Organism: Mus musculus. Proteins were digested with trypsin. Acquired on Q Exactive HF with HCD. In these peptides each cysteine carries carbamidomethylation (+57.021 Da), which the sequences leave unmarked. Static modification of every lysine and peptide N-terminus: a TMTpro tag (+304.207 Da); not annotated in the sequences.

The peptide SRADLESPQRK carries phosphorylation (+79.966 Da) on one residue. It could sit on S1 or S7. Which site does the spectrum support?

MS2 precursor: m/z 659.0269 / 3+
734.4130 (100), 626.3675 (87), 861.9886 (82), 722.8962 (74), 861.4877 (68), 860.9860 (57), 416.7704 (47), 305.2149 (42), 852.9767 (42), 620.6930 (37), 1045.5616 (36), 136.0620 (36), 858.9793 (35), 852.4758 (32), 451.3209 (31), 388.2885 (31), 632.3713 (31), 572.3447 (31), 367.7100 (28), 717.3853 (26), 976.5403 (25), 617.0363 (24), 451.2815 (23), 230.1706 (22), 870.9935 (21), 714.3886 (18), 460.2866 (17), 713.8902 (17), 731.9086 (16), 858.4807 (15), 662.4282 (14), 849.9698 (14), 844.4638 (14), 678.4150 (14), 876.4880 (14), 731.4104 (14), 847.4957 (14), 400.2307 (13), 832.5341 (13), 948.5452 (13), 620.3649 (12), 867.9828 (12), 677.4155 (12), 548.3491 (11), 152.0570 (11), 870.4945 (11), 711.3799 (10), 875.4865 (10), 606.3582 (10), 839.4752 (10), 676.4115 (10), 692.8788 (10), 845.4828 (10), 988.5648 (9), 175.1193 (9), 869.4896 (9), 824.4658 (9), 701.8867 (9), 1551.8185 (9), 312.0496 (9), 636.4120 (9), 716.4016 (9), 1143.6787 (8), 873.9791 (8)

Fits S7, not S1: b4 2+ at 367.7100, b4 at 734.4130 and b6 at 976.5403. The modification is assigned to S7: SRADLES[+79.9663]PQRK.

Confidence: 0.99
Marked peaks:
mz,ion
734.4130,b4
626.3675,precursor-H3PO4 3+
416.7704,y4 2+
305.2149,whole tag
1045.5616,b7-H3PO4
451.3209,y1
572.3447,y7-H3PO4 2+
367.7100,b4 2+
717.3853,b4-NH3
976.5403,b6
451.2815,y5-H3PO4 2+
714.3886,b10-H3PO4 2+ 13C
713.8902,b10-H3PO4 2+
847.4957,b5
832.5341,y4
948.5452,a6
548.3491,b2
716.4016,b4-H2O
1143.6787,y7-H3PO4